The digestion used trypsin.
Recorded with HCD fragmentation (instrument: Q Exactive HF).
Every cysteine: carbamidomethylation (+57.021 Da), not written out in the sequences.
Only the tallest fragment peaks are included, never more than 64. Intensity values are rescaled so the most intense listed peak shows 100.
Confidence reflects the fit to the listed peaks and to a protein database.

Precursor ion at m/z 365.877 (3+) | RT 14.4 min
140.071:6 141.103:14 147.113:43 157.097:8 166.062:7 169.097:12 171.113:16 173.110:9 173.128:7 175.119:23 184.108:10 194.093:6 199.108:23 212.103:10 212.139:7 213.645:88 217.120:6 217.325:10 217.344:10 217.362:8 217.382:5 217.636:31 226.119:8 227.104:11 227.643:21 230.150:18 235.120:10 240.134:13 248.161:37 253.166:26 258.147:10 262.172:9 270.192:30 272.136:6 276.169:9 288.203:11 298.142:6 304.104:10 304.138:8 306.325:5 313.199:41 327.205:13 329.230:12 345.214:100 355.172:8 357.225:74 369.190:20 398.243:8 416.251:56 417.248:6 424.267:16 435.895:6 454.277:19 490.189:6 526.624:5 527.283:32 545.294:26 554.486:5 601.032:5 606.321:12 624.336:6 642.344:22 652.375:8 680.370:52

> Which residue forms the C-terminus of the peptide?
Lysine [K].

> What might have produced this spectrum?
IRSPPEAPTK
Match probability: 0.99
Alternative assignments: none found

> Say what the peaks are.
141.103 [int AP-CO] | 147.113 [y1] | 169.097 [int AP] | 171.113 [int PT-CO] | 173.110 [y3 2+] | 199.108 [int PT] | 227.104 [int PE] | 227.643 [b4 2+] | 230.150 [y2-H2O] | 248.161 [y2] | 253.166 [b2-NH3] | 270.192 [b2] | 276.169 [b5 2+] | 298.142 [int PEA] | 327.205 [y3-H2O] | 329.230 [a3] | 345.214 [y3] | 357.225 [b3] | 398.243 [y4-H2O] | 416.251 [y4] | 454.277 [b4] | 527.283 [y5-H2O] | 545.294 [y5] | 624.336 [y6-H2O] | 642.344 [y6] | 652.375 [a6] | 680.370 [b6]